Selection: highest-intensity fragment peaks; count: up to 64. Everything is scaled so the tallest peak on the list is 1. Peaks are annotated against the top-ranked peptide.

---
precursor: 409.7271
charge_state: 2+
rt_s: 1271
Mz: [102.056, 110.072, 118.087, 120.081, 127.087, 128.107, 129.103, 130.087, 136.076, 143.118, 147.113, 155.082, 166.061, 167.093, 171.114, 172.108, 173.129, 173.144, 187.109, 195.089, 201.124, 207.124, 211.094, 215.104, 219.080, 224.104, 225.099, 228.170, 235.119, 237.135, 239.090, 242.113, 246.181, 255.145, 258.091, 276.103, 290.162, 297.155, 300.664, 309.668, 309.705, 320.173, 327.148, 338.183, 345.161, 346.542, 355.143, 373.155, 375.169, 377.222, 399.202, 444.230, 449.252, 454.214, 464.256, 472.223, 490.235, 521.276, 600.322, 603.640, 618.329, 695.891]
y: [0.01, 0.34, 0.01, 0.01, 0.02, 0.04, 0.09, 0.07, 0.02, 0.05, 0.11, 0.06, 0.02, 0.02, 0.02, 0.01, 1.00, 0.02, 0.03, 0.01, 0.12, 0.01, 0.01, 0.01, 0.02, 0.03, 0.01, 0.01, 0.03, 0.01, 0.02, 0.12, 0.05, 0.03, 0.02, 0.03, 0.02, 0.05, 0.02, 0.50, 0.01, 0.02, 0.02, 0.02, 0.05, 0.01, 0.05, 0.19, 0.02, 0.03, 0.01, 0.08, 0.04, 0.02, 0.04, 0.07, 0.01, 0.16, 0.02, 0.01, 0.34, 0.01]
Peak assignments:
147.113 y1 +K
246.181 y2 +V
377.222 y3 +M
464.256 y4 +S
521.276 y5 +G
618.329 y6 +P
309.668 y6^2
201.124 b2 +SL
129.103 y1-H2O
130.087 y1-NH3
228.170 y2-H2O
600.322 y6-H2O
300.664 y6-H2O^2
173.129 a2
127.087 internal PG-CO
155.082 internal PG
219.080 internal SM
224.104 internal PGS-H2O
242.113 internal PGS
258.091 internal GSM-H2O
276.103 internal GSM
373.155 internal PGSM
375.169 internal GSMV
472.223 internal PGSMV
Proposed peptide: SLPGSMVK (99%)
Modified residues: none
Elemental formula: C35H63N9O11S
Calculated mass: 817.4368 Da
Precursor error: +3.5 ppm
Matched intensity: 72%
Bond coverage: 6 of 7
Measured neutral mass: 817.440 Da
Order not shown by the fragments: S1-L2

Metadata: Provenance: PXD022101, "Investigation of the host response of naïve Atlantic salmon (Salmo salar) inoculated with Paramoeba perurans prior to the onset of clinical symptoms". Species of origin: Salmo salar. Experimental condition: material: blood serum. Proteolysis: trypsin. Mass spectrometer Q Exactive, fragmentation HCD.